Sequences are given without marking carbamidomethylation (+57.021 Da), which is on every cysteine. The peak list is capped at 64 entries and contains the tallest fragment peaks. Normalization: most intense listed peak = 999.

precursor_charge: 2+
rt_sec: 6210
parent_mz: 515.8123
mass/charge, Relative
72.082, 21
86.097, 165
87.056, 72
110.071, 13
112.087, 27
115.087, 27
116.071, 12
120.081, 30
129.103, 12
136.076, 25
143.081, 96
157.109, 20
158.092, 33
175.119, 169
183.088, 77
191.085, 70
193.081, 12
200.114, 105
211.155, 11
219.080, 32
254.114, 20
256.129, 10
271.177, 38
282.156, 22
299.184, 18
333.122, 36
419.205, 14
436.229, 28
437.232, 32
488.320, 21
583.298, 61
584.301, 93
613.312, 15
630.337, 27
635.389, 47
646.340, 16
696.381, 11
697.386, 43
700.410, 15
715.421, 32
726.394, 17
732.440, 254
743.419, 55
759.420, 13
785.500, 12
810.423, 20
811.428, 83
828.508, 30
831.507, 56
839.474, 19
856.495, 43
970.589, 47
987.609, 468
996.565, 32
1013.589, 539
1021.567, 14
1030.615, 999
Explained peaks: 72.082 V immonium | 86.097 L/I immonium | 112.087 R-NH3 immonium | 120.081 F immonium | 157.109 y1-H2O | 158.092 y1-NH3 | 175.119 y1 | 200.114 b1 | 271.177 y2-NH3 | 282.156 b2-NH3 | 299.184 b2 | 488.320 y4 | 613.312 b5-NH3 | 630.337 b5 | 635.389 y5 | 715.421 y6-NH3 | 726.394 b6-NH3 | 732.440 y6 | 743.419 b6 | 828.508 a7 | 831.507 y7 | 839.474 b7-NH3 | 856.495 b7 | 1030.615 parent
Hits:
1) (+43.01)-RVPFSLLR, 85%
Calculated mass: 1029.6083 Da | Matched intensity: 52% | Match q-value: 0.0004 | Organism: Rattus norvegicus | Precursor neutral mass: 1029.610 Da

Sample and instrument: Sample organism: Rattus norvegicus. Protease for the digest: trypsin. Mass spectrometer used: Q Exactive.